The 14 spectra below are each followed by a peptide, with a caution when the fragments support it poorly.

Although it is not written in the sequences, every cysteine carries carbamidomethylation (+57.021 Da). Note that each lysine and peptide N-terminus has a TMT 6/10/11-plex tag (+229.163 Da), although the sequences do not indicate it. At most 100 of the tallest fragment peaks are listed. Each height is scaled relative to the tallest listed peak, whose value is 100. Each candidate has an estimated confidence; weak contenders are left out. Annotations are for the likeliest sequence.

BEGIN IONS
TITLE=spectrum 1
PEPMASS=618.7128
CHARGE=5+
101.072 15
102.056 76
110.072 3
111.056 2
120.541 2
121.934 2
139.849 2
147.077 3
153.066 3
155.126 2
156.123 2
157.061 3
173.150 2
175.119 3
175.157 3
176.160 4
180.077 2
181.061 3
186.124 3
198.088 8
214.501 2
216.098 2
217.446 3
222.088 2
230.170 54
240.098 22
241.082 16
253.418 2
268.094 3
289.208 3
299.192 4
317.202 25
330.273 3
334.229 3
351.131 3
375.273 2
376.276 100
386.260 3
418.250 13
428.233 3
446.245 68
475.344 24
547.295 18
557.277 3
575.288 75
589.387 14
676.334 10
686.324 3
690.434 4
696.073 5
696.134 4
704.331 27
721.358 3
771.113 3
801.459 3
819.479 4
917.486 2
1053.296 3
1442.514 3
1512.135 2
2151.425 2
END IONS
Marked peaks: none
Top candidate: no reliable match

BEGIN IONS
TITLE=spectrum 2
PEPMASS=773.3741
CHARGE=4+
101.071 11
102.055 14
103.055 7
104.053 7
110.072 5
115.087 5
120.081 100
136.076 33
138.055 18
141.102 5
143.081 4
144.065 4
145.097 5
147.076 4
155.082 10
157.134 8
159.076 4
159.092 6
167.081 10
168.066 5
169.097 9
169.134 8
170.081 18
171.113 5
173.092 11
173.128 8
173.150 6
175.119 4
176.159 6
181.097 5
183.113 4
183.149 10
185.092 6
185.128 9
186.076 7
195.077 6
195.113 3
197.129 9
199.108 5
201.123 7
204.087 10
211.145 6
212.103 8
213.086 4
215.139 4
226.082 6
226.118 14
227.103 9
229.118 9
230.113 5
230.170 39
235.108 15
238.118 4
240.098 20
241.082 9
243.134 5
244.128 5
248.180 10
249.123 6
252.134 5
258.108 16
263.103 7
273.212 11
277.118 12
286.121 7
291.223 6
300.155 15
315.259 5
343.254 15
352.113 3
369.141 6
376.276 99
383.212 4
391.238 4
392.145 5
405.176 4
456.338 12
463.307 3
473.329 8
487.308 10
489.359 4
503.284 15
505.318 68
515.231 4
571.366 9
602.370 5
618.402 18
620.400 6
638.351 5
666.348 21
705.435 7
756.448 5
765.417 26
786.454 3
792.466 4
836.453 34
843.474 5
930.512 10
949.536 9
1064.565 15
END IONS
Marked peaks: none
Top candidate: no reliable match

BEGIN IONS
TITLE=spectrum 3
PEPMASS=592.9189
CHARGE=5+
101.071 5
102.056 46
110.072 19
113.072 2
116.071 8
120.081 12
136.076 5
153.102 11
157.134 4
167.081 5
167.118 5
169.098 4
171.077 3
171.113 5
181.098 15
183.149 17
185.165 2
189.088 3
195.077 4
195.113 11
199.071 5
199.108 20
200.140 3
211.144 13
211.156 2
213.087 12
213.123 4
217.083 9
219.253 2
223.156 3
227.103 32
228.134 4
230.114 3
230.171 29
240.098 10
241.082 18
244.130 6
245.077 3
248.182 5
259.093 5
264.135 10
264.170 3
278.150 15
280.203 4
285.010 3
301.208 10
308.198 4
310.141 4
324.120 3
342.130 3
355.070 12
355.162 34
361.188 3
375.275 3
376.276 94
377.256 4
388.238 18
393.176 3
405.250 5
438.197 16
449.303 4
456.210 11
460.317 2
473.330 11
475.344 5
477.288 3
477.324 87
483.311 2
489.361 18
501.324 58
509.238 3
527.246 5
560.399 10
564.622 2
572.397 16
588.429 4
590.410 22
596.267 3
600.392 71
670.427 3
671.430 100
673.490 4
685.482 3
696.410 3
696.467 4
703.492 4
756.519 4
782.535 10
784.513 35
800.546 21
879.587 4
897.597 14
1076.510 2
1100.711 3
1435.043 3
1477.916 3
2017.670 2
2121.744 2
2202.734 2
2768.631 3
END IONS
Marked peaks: none
Top candidate: not identified

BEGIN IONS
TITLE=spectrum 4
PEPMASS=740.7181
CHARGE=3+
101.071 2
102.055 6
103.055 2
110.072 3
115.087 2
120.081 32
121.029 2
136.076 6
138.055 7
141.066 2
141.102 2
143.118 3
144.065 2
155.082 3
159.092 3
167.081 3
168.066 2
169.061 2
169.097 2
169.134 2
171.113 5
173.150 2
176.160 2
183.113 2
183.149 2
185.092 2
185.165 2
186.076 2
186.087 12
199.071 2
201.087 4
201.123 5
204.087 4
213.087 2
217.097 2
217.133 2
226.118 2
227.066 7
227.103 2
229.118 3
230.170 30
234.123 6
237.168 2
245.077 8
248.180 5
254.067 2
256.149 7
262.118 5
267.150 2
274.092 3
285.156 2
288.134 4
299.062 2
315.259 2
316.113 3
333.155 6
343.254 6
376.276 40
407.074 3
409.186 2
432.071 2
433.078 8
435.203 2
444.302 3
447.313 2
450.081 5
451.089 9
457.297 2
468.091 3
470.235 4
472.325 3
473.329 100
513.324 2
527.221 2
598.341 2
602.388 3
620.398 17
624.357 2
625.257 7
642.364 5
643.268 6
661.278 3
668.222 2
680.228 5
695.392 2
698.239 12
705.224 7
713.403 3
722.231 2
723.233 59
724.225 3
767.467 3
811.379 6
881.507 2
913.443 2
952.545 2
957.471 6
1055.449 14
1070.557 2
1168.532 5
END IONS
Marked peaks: E immonium = 102.055 | F immonium = 120.081 | internal VA-CO = 143.118 | internal VA = 171.113 | internal AN = 186.087 | internal EA = 201.087 | internal DL-CO = 201.123 | internal ED-H2O = 227.066 | internal DL = 229.118 | intact tag = 230.170 | internal NF-CO = 234.123 | y2 2+ = 237.168 | internal ED = 245.077 | internal NF = 262.118 | internal VAN = 285.156 | a1 = 315.259 | internal AED = 316.113 | internal ANF = 333.155 | b1 = 343.254 | y1 = 376.276 | internal NFF = 409.186 | b2 = 444.302 | y2 = 473.329 | b3-H3PO4 = 513.324 | y3-H2O = 602.388 | y3 = 620.398 | b4-H3PO4 = 642.364 | b5-H3PO4 = 713.403 | y4 = 767.467 | b5 = 811.379 | y5 = 881.507 | y6 = 952.545 | b7-H3PO4 = 957.471 | b7 = 1055.449 | b8-H3PO4 = 1070.557 | b8 = 1168.532
Top candidate: ITS[+79.9663]EAEDLVANFFPK at M+1 (0.95)
Chemical formula: C93[13C]8H158N19[15N]2O32P
From protein: Proteasome activator complex subunit 3 (PSME3, P61289)

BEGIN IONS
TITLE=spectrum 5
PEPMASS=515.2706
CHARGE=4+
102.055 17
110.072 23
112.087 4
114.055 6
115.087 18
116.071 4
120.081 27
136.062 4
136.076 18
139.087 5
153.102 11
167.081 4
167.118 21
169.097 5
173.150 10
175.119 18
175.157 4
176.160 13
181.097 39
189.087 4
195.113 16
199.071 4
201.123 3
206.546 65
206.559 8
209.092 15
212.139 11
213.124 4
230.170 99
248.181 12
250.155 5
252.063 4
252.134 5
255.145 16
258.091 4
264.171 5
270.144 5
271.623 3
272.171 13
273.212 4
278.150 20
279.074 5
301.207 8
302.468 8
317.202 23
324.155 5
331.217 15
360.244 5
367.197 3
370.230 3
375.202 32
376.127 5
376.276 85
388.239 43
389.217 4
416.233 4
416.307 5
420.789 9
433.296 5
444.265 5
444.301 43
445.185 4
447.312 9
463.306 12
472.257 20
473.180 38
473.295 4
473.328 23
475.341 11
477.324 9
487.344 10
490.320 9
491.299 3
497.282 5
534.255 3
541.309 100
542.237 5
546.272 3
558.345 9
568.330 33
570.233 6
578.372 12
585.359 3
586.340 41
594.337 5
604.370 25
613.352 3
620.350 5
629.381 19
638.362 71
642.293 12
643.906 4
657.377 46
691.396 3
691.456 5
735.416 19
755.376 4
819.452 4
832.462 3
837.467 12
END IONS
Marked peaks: R-NH3 immonium = 112.087 | y1 = 175.119 | intact tag = 230.170 | internal APT-H2O = 252.134 | y2-NH3 = 255.145 | internal APT = 270.144 | y2 = 272.171 | b1 = 317.202 | a2 = 360.244 | internal PTAP = 367.197 | b2-H2O = 370.230 | internal PT[+79.9663]P = 376.127 | b2 = 388.239 | internal PPPP = 389.217 | internal PT[+79.9663]PP = 473.180 | y5 = 541.309 | a4 = 558.345 | b4-H2O = 568.330 | internal PT[+79.9663]PPP = 570.233 | b4 = 586.340 | y6-H2O = 620.350 | a5 = 629.381 | y6 = 638.362 | b5 = 657.377 | y7 = 735.416 | y8 = 832.462 | b7-H3PO4 = 837.467
Top candidate: SAPTAPT[+79.9663]PPPPPPPATPR (0.99)
Chemical formula: C88[13C]4H146N22[15N]O28P
From protein: Zinc finger MYM-type protein 3 (ZMYM3, Q14202)

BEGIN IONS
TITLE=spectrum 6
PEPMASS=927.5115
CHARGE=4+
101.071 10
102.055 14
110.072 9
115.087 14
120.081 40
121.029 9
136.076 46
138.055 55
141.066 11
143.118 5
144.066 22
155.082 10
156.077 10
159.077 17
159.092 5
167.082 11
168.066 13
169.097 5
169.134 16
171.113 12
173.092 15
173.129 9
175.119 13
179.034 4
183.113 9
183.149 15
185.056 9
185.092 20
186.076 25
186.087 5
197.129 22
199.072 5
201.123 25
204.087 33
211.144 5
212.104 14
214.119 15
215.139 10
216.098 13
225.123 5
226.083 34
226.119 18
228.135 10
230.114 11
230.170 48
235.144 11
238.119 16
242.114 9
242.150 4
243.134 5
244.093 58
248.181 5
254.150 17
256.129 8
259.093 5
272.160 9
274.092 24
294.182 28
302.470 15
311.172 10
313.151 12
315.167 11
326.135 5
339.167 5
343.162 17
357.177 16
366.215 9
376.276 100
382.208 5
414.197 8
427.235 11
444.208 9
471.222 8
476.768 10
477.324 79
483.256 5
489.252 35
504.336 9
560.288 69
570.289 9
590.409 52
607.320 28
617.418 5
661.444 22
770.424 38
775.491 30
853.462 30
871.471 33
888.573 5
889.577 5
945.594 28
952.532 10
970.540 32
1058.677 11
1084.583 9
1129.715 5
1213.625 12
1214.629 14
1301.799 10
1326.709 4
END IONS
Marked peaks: E immonium = 102.055 | Y immonium = 136.076 | internal GTA-H2O = 212.104 | internal GAV = 228.135 | internal GTA = 230.114 | intact tag = 230.170 | internal AVA = 242.150 | internal GDA = 244.093 | internal LGT-H2O = 254.150 | internal LGT = 272.160 | internal TVN = 315.167 | internal NEL-H2O = 339.167 | internal VNE = 343.162 | internal NEL = 357.177 | y1 = 376.276 | internal NELG = 414.197 | internal TVNE = 444.208 | y2 = 477.324 | b3 = 489.252 | b4 = 560.288 | y3 = 590.409 | y4 = 661.444 | b6 = 770.424 | y5 = 775.491 | b7-H2O = 853.462 | b7 = 871.471 | y6 = 888.573 | y6 13C = 889.577 | y7 = 945.594 | b8-H2O = 952.532 | b8 = 970.540 | y8 = 1058.677 | b9 = 1084.583 | y9 = 1129.715 | b10 = 1213.625 | b10 13C = 1214.629 | y11 = 1301.799 | b11 = 1326.709
Top candidate: SGDAPLTVNELGTAYVSATTGAVATALGLNALTK at M+1 (0.99)
Chemical formula: C157[13C]8H275N39[15N]2O54
From protein: Sideroflexin-1 (SFXN1, Q9H9B4)

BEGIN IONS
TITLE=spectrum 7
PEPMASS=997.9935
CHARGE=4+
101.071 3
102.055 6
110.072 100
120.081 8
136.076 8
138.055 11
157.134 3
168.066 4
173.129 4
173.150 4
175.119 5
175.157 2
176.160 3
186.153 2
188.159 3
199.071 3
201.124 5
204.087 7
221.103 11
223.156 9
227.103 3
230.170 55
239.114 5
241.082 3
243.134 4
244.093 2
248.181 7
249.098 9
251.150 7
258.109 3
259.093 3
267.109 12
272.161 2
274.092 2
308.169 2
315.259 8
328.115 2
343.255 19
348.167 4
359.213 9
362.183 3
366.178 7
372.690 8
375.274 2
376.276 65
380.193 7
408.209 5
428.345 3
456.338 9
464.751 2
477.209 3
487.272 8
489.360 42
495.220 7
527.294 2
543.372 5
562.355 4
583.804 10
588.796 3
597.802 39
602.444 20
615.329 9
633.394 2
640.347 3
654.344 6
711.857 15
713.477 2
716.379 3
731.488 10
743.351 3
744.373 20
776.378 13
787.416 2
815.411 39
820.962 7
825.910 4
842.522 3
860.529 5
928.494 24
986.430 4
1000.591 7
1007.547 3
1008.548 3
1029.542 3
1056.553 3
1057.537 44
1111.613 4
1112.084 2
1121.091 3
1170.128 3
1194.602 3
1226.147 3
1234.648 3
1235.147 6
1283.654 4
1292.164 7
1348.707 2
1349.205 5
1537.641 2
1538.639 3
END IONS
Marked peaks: Q immonium = 101.071 | E immonium = 102.055 | H immonium = 110.072 | internal HI-CO = 223.156 | intact tag = 230.170 | internal EH-CO = 239.114 | internal EE-H2O = 241.082 | internal IE = 243.134 | internal NE = 244.093 | internal EH-H2O = 249.098 | internal HI = 251.150 | internal QE = 258.109 | internal EE = 259.093 | internal EH = 267.109 | b1 = 359.213 | internal IEH-H2O = 362.183 | internal HID = 366.178 | y1 = 376.276 | internal IEH = 380.193 | b2 = 487.272 | y2 = 489.360 | internal EHID = 495.220 | b8-H2O 2+ = 588.796 | b8 2+ = 597.802 | y3 = 602.444 | b3 = 615.329 | b9 2+ = 654.344 | b10 2+ = 711.857 | y4-H2O = 713.477 | a4 = 716.379 | y4 = 731.488 | b4 = 744.373 | b11 2+ = 776.378 | a5 = 787.416 | b5 = 815.411 | y12-H3PO4 2+ = 820.962 | b12 2+ = 825.910 | y5-H2O = 842.522 | y5 = 860.529 | b6 = 928.494 | y7-H3PO4 = 1000.591 | a7 = 1029.542 | y16-H3PO4 2+ = 1056.553 | b7 = 1057.537 | y18-H3PO4 2+ = 1170.128 | b8 = 1194.602 | y19-H3PO4 2+ = 1234.648 | y19-H3PO4 2+ 13C = 1235.147 | y20-H3PO4 2+ = 1292.164 | y21-H3PO4 2+ = 1348.707 | y21-H3PO4 2+ 13C = 1349.205
Top candidate: EQQEAIEHIDEVQNEIDRLNEQAS[+79.9663]EEILK at M+1 (0.98)
Chemical formula: C160[13C]8H274N43[15N]2O64P
From protein: Protein SET (SET, Q01105)

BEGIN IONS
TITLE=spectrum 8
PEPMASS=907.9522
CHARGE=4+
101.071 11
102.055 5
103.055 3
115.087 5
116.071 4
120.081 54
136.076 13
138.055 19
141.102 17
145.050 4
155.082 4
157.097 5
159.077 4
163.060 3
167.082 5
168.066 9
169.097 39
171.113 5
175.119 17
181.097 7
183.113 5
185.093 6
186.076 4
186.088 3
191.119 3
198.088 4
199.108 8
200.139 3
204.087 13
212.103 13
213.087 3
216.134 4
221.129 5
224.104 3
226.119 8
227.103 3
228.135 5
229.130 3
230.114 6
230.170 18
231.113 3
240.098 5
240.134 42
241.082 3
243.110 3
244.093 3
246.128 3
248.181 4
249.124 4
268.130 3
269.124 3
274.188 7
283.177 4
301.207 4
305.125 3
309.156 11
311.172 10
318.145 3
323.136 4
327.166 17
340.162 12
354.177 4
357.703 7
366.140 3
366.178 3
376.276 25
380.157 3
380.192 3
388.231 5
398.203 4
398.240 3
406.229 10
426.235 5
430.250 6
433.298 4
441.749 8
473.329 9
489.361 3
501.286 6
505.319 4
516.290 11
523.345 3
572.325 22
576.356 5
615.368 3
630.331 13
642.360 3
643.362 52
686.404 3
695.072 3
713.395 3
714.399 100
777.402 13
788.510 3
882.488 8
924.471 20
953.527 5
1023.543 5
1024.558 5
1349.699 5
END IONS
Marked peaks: Q immonium = 101.071 | E immonium = 102.055 | F immonium = 120.081 | y1 = 175.119 | internal AAS-H2O = 212.103 | internal AAS = 230.114 | intact tag = 230.170 | internal AAP = 240.134 | internal NGA = 243.110 | internal GPN = 269.124 | y2 = 274.188 | b1 = 301.207 | internal PTQ-H2O = 309.156 | internal AAAP = 311.172 | internal PTQ = 327.166 | internal PNQ = 340.162 | y3 = 388.231 | internal PAAAS = 398.203 | internal PTQV = 426.235 | b2 = 430.250 | b3 = 501.286 | y5 = 516.290 | b4 = 572.325 | a5 = 615.368 | y6 = 630.331 | b5 = 643.362 | a6 = 686.404 | b6 = 714.399 | y7 = 777.402 | b8 = 882.488 | y8 = 924.471 | b9 = 953.527 | y9 = 1023.543 | b10 = 1024.558 | y12 = 1349.699
Top candidate: AEAAAAPAAASGPNQMSFTFASPTQVFFNGANVR at M+1 (0.98)
Chemical formula: C158[13C]4H244N43[15N]O49S
From protein: ATP synthase F(1) complex subunit delta, mitochondrial (ATP5F1D, P30049)

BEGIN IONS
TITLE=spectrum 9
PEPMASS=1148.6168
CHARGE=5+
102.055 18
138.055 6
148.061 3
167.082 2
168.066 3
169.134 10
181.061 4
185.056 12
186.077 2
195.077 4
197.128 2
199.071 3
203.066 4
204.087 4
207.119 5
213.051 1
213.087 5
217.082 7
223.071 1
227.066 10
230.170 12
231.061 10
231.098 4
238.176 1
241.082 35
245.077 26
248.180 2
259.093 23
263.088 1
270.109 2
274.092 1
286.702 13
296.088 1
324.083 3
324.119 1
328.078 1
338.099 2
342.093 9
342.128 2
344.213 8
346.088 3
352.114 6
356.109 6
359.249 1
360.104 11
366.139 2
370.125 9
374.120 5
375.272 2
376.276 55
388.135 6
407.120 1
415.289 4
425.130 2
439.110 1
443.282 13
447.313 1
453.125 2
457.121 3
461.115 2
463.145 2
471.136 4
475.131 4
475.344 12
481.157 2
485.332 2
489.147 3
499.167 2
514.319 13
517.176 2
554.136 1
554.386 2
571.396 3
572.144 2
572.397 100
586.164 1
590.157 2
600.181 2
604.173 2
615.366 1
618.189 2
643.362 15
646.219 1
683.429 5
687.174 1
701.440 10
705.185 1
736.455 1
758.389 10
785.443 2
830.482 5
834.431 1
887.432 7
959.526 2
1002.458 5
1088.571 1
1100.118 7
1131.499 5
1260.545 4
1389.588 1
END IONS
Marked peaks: none
Top candidate: no peptide assigned

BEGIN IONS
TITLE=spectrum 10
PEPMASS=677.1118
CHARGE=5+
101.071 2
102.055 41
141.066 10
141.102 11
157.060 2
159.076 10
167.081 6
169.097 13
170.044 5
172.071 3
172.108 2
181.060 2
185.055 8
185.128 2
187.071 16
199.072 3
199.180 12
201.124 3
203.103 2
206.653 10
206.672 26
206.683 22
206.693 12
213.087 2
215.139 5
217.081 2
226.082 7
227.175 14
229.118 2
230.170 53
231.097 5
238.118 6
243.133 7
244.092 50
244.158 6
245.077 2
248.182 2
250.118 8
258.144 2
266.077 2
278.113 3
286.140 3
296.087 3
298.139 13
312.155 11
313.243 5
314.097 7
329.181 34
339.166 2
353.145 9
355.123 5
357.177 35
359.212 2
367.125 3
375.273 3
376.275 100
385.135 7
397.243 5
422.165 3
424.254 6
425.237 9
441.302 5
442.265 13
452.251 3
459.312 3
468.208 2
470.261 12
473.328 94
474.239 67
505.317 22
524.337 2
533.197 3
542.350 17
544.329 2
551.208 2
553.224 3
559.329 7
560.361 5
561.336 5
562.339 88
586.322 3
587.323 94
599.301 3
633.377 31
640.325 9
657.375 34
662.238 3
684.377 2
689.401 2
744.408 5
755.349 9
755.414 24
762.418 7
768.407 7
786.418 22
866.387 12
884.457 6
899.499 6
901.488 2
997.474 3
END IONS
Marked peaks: none
Top candidate: no peptide assigned

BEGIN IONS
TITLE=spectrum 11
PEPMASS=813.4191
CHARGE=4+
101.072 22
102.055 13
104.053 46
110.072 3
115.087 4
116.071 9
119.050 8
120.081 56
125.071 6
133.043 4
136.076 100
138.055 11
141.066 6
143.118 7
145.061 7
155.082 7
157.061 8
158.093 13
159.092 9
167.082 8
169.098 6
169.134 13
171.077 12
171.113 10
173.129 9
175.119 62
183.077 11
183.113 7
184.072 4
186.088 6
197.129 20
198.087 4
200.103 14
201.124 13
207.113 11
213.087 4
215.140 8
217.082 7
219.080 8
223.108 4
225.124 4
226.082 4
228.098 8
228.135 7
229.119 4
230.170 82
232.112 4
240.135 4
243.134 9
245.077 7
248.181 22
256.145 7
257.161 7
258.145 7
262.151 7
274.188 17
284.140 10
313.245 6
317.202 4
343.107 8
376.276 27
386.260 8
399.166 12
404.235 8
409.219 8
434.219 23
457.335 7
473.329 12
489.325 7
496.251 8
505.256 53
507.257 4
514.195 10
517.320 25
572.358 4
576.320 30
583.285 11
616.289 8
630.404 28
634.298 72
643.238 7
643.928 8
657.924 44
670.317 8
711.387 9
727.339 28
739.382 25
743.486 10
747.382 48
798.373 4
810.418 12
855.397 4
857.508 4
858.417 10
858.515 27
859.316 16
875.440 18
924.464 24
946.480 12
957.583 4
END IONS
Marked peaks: Q immonium = 101.072 | E immonium = 102.055 | M immonium = 104.053 | C(cam) immonium = 133.043 | y1-NH3 = 158.093 | W immonium = 159.092 | y1 = 175.119 | intact tag = 230.170 | y2-NH3 = 257.161 | y2 = 274.188 | b1 = 317.202 | internal PWD = 399.166 | b2 = 404.235 | y3 = 434.219 | a3 = 489.325 | y4 = 505.256 | internal PWDD = 514.195 | b3 = 517.320 | internal DVK = 572.358 | y5-H2O = 616.289 | b4 = 630.404 | y5 = 634.298 | internal PWDDE = 643.238 | b8 2+ = 657.924 | b5 = 743.486 | y6 = 747.382 | y7-NH3 = 858.417 | b6 = 858.515 | y7 = 875.440 | y8 = 946.480 | b7 = 957.583
Top candidate: SSILLDVKPWDDETDMAQLEACVR at M+1 (0.99)
Chemical formula: C135[13C]8H231N33[15N]2O46S2
From protein: Elongation factor 1-delta (EEF1D, P29692)

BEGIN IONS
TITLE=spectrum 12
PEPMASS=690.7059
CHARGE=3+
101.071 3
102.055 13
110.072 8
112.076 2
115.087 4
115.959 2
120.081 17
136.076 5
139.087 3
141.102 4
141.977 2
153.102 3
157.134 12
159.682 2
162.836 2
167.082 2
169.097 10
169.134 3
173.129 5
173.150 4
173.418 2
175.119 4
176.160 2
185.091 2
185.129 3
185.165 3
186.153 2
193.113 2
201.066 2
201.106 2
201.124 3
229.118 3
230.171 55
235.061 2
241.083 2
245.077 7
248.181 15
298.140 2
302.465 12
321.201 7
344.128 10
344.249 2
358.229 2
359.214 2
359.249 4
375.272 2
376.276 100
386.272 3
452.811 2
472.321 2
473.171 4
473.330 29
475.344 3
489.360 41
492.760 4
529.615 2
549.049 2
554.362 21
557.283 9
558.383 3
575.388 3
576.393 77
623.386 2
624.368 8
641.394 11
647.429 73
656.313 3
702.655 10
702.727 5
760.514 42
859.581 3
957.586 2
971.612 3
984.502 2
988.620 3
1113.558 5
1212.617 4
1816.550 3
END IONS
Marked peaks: E immonium = 102.055 | internal LA-CO = 157.134 | internal SL-CO = 173.129 | internal LA = 185.129 | internal SL = 201.124 | internal EV = 229.118 | intact tag = 230.171 | internal DE = 245.077 | b4-H3PO4 2+ = 321.201 | internal PMD = 344.128 | y1-NH3 = 359.249 | y1 = 376.276 | b1 = 386.272 | internal PMDE = 473.171 | y2 = 489.360 | b7-H3PO4 2+ = 492.760 | b3-H2O = 554.362 | b8-H3PO4 2+ = 557.283 | y3-H2O = 558.383 | y3 = 576.393 | b4-H3PO4 = 641.394 | y4 = 647.429 | y5 = 760.514 | y6 = 859.581 | y7 = 988.620 | b8-H3PO4 = 1113.558 | b9-H3PO4 = 1212.617
Top candidate: RVSS[+79.9663]PMDEVLASLK (0.70); or RVS[+79.9663]SPMDEVLASLK (0.25)
Localization is not certain.
From protein: Junction-mediating and -regulatory protein (JMY, Q8N9B5)

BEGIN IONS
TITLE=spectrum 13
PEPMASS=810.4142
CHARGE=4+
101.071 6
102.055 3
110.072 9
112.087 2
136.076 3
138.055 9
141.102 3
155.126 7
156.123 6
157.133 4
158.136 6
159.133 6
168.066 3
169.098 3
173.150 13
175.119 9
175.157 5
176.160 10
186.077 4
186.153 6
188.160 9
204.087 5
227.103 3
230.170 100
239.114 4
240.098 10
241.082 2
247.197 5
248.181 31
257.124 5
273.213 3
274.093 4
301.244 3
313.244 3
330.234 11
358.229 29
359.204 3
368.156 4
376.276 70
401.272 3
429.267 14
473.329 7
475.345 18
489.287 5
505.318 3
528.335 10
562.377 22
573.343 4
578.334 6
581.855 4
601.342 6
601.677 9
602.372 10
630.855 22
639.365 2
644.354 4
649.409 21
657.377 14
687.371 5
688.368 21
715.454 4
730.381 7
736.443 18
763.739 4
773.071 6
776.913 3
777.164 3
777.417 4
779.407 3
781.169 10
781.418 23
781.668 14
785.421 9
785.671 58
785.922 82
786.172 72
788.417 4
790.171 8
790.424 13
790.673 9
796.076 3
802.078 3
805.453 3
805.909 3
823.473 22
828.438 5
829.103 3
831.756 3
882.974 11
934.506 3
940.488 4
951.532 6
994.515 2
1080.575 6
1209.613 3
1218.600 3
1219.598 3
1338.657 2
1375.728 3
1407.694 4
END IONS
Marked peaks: Q immonium = 101.071 | E immonium = 102.055 | intact tag = 230.170 | a1 = 330.234 | b1 = 358.229 | y1 = 376.276 | a2 = 401.272 | b2 = 429.267 | y2 = 475.345 | b3 = 528.335 | y3 = 562.377 | b6 2+ = 573.343 | b9 3+ = 578.334 | b7 2+ = 630.855 | b4-H2O = 639.365 | y4 = 649.409 | b4 = 657.377 | b8 2+ = 688.368 | y5 = 736.443 | precursor-H3PO4 4+ = 785.671 | precursor-H3PO4 4+ 13C = 785.922 | precursor-H3PO4 4+ 13C2 = 786.172 | b5 = 788.417 | precursor-NH3 4+ = 805.909 | y6 = 823.473 | y12-H3PO4 2+ = 882.974 | y7-NH3 = 934.506 | y13-H3PO4 2+ = 940.488 | y7 = 951.532 | y8 = 1080.575 | y9 = 1209.613 | y10 = 1338.657 | b8 = 1375.728 | y11-H3PO4 = 1407.694
Top candidate: QAVEMKN[+0.9840]DKS[+79.9663]EEEQSSSSVK at M+1 (0.90)
Chemical formula: C121[13C]16H230N29[15N]4O51PS
From protein: Heterogeneous nuclear ribonucleoproteins C1/C2 (HNRNPC, P07910)

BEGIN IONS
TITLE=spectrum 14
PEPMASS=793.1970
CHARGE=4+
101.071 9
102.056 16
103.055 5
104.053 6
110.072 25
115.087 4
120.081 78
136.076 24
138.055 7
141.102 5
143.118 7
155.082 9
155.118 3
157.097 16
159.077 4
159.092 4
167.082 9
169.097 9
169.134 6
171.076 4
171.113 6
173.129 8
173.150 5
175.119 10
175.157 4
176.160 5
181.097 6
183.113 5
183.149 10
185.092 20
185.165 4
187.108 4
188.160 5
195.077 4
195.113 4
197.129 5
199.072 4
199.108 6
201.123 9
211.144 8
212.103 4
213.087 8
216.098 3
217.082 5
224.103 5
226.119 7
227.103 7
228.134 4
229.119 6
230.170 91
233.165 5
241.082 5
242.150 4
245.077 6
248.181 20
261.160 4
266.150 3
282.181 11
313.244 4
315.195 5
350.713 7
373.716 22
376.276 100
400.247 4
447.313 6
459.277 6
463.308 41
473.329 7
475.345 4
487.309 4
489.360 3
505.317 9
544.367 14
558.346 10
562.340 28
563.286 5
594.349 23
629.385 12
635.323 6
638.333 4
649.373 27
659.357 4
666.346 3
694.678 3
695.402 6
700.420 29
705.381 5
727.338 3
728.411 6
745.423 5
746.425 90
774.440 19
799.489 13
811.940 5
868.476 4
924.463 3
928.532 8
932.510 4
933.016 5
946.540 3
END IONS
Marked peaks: Q immonium = 101.071 | E immonium = 102.056 | H immonium = 110.072 | F immonium = 120.081 | internal VA-CO = 143.118 | internal PS-CO = 157.097 | internal TG = 159.077 | internal PS-H2O = 167.082 | internal VS-H2O = 169.097 | internal VA = 171.113 | internal SL-CO = 173.129 | internal SL-H2O = 183.113 | internal LP-CO = 183.149 | internal PS = 185.092 | internal VS = 187.108 | internal SL = 201.123 | internal LP = 211.144 | internal TGG = 216.098 | internal QV = 228.134 | internal VE = 229.119 | intact tag = 230.170 | internal FL-CO = 233.165 | internal VAA = 242.150 | internal FL = 261.160 | y5 2+ = 373.716 | y1 = 376.276 | b2 = 459.277 | y2-H2O = 487.309 | y2 = 505.317 | b3 = 558.346 | y3 = 562.340 | b4 = 629.385 | y4 = 649.373 | b5 = 700.420 | y5-H2O = 728.411 | y5 = 746.425 | b6 = 799.489 | b14 2+ = 811.940 | b15 2+ = 868.476 | b7 = 928.532 | b17 2+ = 932.510 | b17 2+ 13C = 933.016 | y7 = 946.540
Top candidate: TQVAAVETGGITQHIGAFLVSLPSGEK at M+1 (0.99)
Chemical formula: C136[13C]8H236N34[15N]2O43
From protein: Translation initiation factor IF-2, mitochondrial (MTIF2, P46199)

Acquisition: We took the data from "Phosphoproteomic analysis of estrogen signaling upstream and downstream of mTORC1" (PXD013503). Taxonomy: Homo sapiens. Measured on Q Exactive.